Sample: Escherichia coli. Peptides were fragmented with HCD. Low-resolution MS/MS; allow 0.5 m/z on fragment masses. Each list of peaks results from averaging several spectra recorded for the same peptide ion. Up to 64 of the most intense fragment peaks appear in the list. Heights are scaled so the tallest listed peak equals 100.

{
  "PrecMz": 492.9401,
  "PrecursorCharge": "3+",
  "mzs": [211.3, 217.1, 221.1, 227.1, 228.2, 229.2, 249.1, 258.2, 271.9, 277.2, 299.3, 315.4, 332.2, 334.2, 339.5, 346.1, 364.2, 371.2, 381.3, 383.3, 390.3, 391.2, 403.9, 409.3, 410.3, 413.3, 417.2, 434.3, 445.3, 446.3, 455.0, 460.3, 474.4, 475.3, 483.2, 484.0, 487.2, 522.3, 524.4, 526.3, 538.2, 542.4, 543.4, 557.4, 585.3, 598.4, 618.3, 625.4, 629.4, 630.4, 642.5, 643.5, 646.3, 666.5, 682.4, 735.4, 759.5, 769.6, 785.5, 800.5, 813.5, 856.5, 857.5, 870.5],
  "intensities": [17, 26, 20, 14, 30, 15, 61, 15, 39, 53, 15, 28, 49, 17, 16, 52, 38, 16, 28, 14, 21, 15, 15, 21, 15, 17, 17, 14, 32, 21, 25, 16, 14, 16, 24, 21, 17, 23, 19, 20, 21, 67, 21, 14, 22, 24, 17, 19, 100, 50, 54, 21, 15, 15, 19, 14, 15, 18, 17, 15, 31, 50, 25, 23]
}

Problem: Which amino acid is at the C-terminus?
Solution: K = lysine.

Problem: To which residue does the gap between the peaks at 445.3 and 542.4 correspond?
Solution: The separation is 97.1, consistent with proline (P) at residue mass 97.1.

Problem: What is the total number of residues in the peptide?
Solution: The peptide is 15 residues long.

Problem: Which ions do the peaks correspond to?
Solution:
m/z 332.2: y3+
m/z 445.3: y4+
m/z 542.4: y5+
m/z 271.9: y5++
m/z 629.4: y6+
m/z 856.5: y9+
m/z 409.3: b4+
m/z 522.3: b5+
m/z 735.4: b8+
m/z 258.2: y2-NH3+
m/z 524.4: y5-H2O+
m/z 228.2: b3-H2O+
m/z 487.2: prec-H2O+++
m/z 543.4: y5+ M+1
m/z 630.4: y6+ M+1
m/z 857.5: y9+ M+1

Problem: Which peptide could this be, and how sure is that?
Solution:
* STGYLVGGISPLGQK (confident, 99%)

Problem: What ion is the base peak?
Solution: The peak at m/z 629.4 belongs to y6+, i.e. the last 6 residues (SPLGQK), charge 1+.

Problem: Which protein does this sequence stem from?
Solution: Cys-tRNA(Pro)/Cys-tRNA(Cys) deacylase YbaK (ybaK, P0AAR3), residues 95 to 109.

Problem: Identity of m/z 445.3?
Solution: That's y4+ at m/z 445.3, in other words the last 4 residues (LGQK), charge 1+.